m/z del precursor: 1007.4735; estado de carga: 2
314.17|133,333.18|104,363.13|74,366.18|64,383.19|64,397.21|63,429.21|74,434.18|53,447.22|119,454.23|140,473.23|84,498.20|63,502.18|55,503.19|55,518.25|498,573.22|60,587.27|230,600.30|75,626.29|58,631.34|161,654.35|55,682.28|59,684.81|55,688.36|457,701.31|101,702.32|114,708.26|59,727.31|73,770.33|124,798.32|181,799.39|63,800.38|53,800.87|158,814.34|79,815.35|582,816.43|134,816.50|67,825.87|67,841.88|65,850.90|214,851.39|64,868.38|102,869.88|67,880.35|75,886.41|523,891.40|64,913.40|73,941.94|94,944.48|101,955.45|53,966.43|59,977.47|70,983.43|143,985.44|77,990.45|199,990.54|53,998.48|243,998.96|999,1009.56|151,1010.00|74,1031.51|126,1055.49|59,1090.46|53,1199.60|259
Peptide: LEATGDNNPASQQGLANDAK, probability 99%
Mods: none
Precursor mass error: -3.7 ppm
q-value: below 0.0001
Order not shown by the fragments: L1-E2, G5-D6, P9-A10, D18-K20
Peak labels: 314.17 (b3), 333.18 (y3), 397.21 (b4-H2O), 429.21 (y4-H2O), 447.22 (y4), 454.23 (b5-H2O), 518.25 (y5), 587.27 (b6), 600.30 (y12 2+), 631.34 (y6), 688.36 (y7), 701.31 (b7), 798.32 (b8-NH3), 799.39 (y8-NH3), 800.38 (y16 2+), 815.35 (b8), 816.43 (y8), 841.88 (y17-H2O 2+), 850.90 (y17 2+), 886.41 (y18 2+), 941.94 (y19-H2O 2+), 944.48 (y9), 955.45 (a10), 966.43 (b10-NH3), 983.43 (b10), 998.48 (prec-H2O 2+), 998.96 (prec-NH3 2+), 1031.51 (y10), 1199.60 (y12)

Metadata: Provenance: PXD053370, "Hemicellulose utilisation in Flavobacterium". Sample source (organism): Flavobacterium sp. F52. Experimental condition: strain: DSM2064 (UW101); material: whole cells; medium: minimal A medium with xyloglucan. The peptides result from digestion with trypsin. Mass spectrometer used: Orbitrap Fusion.